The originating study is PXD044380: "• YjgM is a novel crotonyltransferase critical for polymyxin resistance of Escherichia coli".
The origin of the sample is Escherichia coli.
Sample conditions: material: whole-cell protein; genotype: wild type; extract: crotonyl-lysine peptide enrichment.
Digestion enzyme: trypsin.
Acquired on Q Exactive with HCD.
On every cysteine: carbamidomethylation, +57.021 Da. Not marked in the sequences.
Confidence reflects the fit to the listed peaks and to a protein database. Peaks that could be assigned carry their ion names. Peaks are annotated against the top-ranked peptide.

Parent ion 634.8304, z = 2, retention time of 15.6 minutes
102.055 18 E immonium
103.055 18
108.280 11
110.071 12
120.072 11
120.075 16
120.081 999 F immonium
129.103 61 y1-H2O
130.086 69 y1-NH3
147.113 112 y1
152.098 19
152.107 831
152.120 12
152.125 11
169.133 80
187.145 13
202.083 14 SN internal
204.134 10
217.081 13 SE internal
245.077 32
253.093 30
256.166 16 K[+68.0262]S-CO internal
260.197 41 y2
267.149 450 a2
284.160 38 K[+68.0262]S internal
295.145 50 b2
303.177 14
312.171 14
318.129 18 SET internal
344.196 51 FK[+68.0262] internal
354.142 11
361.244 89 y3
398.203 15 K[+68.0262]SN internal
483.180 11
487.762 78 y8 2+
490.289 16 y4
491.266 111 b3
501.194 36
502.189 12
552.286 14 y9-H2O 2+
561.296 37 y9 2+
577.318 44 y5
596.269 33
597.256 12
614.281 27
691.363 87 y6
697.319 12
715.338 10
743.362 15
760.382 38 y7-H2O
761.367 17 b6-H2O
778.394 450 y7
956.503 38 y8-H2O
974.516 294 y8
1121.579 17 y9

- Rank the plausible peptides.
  {"FFK[+68.0262]SNSETIK": 0.99}

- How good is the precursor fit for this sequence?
  The calculated m/z comes out at 634.8297, for an error of +1.1 ppm.

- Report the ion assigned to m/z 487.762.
  m/z 487.762 is labelled y8 2+, which refers to the last 8 residues (KSNSETIK), charge 2+.

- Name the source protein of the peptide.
  Large ribosomal subunit protein uL24 (rplX, P60625), residues 95 to 104.